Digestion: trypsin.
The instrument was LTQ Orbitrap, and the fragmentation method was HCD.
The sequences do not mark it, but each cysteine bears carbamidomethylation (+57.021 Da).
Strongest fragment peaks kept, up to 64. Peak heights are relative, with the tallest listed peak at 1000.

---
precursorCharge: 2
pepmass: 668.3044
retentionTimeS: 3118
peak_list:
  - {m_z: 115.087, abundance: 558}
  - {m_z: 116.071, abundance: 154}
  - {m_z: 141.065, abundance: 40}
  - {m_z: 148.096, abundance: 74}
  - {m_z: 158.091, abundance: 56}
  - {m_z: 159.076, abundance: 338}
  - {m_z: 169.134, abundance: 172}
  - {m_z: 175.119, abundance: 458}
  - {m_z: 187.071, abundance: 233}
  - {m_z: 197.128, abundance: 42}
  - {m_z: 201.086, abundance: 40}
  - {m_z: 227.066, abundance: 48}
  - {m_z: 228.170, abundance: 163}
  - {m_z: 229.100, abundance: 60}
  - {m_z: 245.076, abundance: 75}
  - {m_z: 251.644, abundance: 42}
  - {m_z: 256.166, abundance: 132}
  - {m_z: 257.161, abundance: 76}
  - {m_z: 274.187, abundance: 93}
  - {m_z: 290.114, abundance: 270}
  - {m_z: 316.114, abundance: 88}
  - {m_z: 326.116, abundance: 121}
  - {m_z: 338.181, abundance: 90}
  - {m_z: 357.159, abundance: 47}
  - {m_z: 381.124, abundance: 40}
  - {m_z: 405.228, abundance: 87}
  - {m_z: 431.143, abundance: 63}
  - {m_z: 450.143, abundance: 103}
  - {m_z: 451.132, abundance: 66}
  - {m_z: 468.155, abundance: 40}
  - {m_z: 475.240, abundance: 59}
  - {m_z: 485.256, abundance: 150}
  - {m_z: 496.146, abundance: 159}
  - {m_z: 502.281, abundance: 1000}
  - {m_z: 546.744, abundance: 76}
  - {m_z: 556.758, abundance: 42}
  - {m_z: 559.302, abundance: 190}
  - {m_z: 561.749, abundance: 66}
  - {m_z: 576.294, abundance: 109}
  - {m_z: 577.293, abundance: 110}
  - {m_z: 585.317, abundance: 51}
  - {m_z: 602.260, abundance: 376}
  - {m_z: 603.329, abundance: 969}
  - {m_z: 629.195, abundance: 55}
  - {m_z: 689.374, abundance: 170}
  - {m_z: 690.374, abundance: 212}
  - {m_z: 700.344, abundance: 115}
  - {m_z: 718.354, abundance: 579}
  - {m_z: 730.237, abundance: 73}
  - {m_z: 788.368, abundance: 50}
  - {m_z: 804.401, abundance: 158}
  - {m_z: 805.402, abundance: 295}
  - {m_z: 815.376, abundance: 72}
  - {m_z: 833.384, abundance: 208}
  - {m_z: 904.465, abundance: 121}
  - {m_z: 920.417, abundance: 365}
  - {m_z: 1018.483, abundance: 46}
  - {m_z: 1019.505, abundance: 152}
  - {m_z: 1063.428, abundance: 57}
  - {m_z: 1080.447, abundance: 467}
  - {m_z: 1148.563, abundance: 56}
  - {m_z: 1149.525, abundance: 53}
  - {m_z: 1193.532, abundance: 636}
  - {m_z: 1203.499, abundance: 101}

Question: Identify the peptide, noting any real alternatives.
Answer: (+28.03)-NLCSDDTPMVR
Probability correct: 90%

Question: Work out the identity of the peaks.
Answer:
mz,ion
115.087,a1
158.091,y1-NH3
175.119,y1
228.170,a2
229.100,internal PM
256.166,b2
257.161,y2-NH3
274.187,y2
405.228,y3
485.256,y4-NH3
502.281,y4
585.317,y5-H2O
603.329,y5
700.344,y6-H2O
718.354,y6
815.376,y7-H2O
833.384,y7
920.417,y8
1063.428,y9-NH3
1080.447,y9
1193.532,y10

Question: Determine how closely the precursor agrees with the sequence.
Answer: The theoretical value, m/z 668.3052, yields a relative error of -1.2 ppm.

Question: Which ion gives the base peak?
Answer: Assignment for m/z 502.281: y4, i.e. the last 4 residues (PMVR), charge 1+.

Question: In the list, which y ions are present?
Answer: y1, y2, y3, y4, y5, y6, y7, y8, y9 and y10.

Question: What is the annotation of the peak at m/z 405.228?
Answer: Ion y3 is the peak at m/z 405.228: the last 3 residues (MVR), charge 1+.